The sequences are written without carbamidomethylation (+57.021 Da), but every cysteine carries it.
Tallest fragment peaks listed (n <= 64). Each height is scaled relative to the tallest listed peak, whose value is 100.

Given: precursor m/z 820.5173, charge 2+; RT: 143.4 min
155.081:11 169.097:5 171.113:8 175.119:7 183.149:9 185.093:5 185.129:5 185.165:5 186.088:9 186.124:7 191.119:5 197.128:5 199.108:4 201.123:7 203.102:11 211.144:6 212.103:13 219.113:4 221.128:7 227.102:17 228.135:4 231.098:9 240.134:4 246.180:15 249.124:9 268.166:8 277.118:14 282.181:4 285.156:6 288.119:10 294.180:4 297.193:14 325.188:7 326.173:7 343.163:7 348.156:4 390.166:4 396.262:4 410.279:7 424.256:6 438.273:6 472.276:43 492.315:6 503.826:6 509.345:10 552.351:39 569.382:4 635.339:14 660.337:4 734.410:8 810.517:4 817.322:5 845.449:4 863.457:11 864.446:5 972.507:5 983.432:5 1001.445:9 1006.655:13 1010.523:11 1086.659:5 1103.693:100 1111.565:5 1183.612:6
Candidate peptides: {"VLGPGLPPVLQPLAIR": 0.90}
Chemical formula: C78H134N20O18 | Bond coverage: 6 of 15 | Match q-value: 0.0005 | From protein: DUF2891 domain-containing protein (Rmet_3160, Q1LIJ4) | Species: Cupriavidus metallidurans | Precursor neutral mass: 1639.020 Da | Residues the ladder does not order: V1-G5, P8-V9, L10-Q11, P12-I15
What each peak is:
mz,ion
175.119,y1+
185.165,a2+
212.103,internal GPG
268.166,internal LGP
282.181,internal PLA
294.180,internal PPV
325.188,internal LGPG
396.262,a5+
424.256,b5+
438.273,internal PVLQ
503.826,y9++
552.351,y10++
569.382,y5+
810.517,y7+
1086.659,y10-NH3+
1103.693,y10+
Probably mixed in: TEGVADDELAFEATFEVYPEVK, 3+, precursor 820.39. Ions: b2+ 231.098, y2+ 246.180, b3+ 288.119, y4+ 472.276, y5+ 635.339, y6+ 734.410, b8+ 817.322, y7+ 863.457, b10+ 1001.445, y8+ 1010.523, y9+ 1111.565

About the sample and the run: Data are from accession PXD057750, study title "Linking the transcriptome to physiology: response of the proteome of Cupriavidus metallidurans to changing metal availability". The sample was obtained from Cupriavidus metallidurans CH34. The sample: medium: Tris-buffered mineral salt medium with sodium gluconate. The peptides come from proteins digested with trypsin. Which instrument and fragmentation? Orbitrap Exploris 480 and HCD.